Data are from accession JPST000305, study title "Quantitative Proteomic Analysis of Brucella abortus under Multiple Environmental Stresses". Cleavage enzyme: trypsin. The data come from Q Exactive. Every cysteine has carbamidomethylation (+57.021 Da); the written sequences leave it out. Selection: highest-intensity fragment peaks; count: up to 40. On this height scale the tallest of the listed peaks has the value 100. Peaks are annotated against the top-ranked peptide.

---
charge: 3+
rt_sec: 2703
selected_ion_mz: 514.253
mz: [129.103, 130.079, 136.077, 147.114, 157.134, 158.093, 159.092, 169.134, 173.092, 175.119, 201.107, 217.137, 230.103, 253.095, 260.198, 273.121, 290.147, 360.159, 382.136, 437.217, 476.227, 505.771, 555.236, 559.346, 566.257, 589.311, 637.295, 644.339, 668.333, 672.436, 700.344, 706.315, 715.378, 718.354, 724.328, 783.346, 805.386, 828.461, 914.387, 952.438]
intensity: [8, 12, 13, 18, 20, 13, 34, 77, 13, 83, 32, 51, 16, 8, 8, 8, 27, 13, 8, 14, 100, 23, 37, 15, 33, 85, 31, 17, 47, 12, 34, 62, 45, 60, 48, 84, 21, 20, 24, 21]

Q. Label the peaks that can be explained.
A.
y1 +R 175.119
y2 +D 290.147
y3 +W 476.227
y4 +L 589.311
y5 +E 718.354
b4 437.217
b5 +E 566.257
b6 +A 637.295
b7 +S 724.328
b9 +VE 952.438
y1-NH3 158.093
y2-NH3 273.121
y3-NH3^2 230.103
y5-H2O 700.344
b7-H2O 706.315
b8-H2O 805.386
a2 157.134
internal DH 253.095
internal DHE 382.136
immonium W 159.092

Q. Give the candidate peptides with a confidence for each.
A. AIDHEASVELWDR
P(correct): 99%
Not ruled out: -
Further peaks fit a co-eluting peptide: LMDLGCYR (2+, m/z 514.24): b3 360.159, y4 555.236, y6 783.346, y7 914.387